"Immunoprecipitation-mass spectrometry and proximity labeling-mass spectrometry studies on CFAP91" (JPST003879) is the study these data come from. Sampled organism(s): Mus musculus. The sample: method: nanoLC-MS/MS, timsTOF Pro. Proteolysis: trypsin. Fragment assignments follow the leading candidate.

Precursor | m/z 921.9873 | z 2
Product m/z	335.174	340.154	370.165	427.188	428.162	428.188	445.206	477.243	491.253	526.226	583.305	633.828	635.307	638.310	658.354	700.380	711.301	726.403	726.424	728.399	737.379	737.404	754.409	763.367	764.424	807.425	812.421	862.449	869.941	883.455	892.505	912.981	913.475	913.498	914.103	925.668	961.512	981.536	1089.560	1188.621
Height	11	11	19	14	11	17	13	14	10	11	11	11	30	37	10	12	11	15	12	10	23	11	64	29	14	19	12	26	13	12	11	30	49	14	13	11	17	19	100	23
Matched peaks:
427.188 → b5-H2O
445.206 → b5
477.243 → y4
635.307 → y6
638.310 → b7-NH3
728.399 → y15²⁺
737.379 → b8-NH3
754.409 → b8
763.367 → y7
807.425 → y17²⁺
862.449 → y8
912.981 → precursor-H2O²⁺
913.475 → precursor-NH3²⁺
961.512 → y9
981.536 → b11
1089.560 → y11
1188.621 → y12
Leading candidate: QTSAGPLVGAVVQGTNSTR - 0.99
Calculated monoisotopic mass: 1841.9595 Da; Mass error: +0.3 ppm; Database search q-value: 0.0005; Protein: Glycerol kinase 2 (Gk2, Q9WU65); Observed mass: 1841.960 Da; Order not fixed by the main ion series: Q1-T2, S3-A4, P6-L7, G9-A10, G14-T15, N16-R19